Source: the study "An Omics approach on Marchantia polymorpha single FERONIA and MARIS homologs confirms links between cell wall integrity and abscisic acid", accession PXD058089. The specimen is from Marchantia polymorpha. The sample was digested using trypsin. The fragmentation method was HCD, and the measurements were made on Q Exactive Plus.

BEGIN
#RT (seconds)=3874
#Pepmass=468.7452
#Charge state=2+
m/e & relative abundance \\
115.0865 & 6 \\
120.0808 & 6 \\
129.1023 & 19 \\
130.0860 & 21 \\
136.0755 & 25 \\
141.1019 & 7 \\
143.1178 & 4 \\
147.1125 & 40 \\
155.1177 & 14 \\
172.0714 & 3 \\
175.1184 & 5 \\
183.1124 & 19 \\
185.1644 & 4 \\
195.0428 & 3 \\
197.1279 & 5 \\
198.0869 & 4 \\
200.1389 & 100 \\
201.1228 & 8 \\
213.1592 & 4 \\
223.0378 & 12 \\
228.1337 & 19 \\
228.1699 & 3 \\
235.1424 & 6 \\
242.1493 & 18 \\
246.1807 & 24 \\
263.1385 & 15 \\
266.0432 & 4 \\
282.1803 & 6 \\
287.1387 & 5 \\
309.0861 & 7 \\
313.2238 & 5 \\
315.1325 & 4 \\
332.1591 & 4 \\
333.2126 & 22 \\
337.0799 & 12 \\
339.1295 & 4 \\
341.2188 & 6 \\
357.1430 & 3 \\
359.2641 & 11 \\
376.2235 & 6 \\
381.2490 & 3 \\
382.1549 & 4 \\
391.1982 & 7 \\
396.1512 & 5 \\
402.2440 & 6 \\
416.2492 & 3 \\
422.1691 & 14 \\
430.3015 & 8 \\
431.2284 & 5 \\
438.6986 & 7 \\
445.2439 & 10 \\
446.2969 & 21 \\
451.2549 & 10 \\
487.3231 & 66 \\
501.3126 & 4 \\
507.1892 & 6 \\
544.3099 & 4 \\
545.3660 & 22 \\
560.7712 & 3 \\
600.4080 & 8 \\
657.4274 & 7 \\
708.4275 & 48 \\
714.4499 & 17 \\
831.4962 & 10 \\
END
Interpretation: AC[+47.9847]GGIGALVK
Chance of being right: 0.90
Lower-ranked matches: n/a
Mods: trioxidation on C2; Molecular formula: C38H69N11O14S; Precursor error: +1.3 ppm; Matched intensity: 39%; Cleavages seen: 8 of 9; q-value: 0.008; Precursor neutral mass: 935.476 Da; Stretches of unproven order: A1-C2
What each peak is:
mz,ion
129.10,y1-H2O+
130.09,y1-NH3+
147.11,y1+
195.04,a2+
223.04,b2+
228.13,internal-GGI
228.17,y2-H2O+
242.15,internal-IGA
246.18,y2+
266.04,internal-C[+47.9847]GG
309.09,a4+
337.08,b4+
341.22,internal-GALV
359.26,y3+
430.30,y4+
487.32,y5+
507.19,b6+
600.41,y6+
657.43,y7+
714.45,y8+